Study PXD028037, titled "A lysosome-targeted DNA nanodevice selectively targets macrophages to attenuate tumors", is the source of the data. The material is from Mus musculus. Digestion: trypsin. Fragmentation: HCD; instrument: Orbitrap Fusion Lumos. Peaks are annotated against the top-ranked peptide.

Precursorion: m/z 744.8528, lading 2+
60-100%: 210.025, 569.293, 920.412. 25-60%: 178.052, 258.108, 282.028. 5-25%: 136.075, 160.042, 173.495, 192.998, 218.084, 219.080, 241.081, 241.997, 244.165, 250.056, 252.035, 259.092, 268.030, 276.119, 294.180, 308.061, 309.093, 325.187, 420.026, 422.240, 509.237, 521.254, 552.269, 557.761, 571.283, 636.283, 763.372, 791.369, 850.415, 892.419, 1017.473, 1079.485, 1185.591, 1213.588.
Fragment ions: y2 (276.119); y5 (569.293); b5 (571.283); b7 (791.369); b8 (920.412); b9 (1017.473); b9++ (509.237); b10++ (557.761); b11 (1213.588); y2-H2O (258.108); y2-NH3 (259.092); y5-NH3 (552.269); a7 (763.372); a8 (892.419); a11 (1185.591); int PPV (294.180); int PVQ (325.187); int PPVQ (422.240); imm. Y (136.075)
Ranking:
1. VERADGYEPPVQE: confident
Elemental formula: C64H97N17O24; Calculated mass: 1487.6892 Da; Share of listed intensity explained: 55%; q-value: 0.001; Neutral mass: 1487.691 Da; Order not shown by the fragments: V1-D5, G6-Y7, Q12-E13